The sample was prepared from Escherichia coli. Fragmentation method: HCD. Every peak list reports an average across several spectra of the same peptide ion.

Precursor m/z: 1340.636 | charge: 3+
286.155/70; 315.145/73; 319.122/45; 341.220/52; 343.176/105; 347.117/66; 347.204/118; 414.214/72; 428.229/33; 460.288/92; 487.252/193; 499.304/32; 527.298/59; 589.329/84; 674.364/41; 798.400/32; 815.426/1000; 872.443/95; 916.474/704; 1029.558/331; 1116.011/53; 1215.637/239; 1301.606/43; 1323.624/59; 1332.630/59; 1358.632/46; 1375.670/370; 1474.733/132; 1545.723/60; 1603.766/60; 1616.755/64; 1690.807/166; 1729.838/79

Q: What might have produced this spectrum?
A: VWGALFSC(+57.02)VSHGPFALQEDEVSEVC(+57.02)WLTPEEITAR
Estimated confidence: confident

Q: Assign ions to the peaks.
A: 286.155 -> b2; 315.145 -> internal WGA; 319.122 -> internal C(+57.02)W-CO; 343.176 -> b3; 347.117 -> internal C(+57.02)W; 347.204 -> y3; 414.214 -> b4; 428.229 -> internal WGAL; 460.288 -> y4; 499.304 -> a5; 527.298 -> b5; 589.329 -> y5; 674.364 -> b6; 798.400 -> y7-NH3; 815.426 -> y7; 916.474 -> y8; 1029.558 -> y9; 1116.011 -> b20++; 1215.637 -> y10; 1301.606 -> b12; 1358.632 -> y11-NH3; 1375.670 -> y11; 1474.733 -> y12; 1545.723 -> b14; 1603.766 -> y13; 1616.755 -> b15; 1690.807 -> y14; 1729.838 -> b16

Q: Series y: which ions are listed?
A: y3, y4, y5, y7, y8, y9, y10, y11, y12, y13 and y14.

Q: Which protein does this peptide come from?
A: Uncharacterized Nudix hydrolase YfcD (yfcD, P65556), residues 115 to 149.

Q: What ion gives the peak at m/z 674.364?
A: m/z 674.364 corresponds to b6, i.e. the first 6 residues (VWGALF), charge 1+.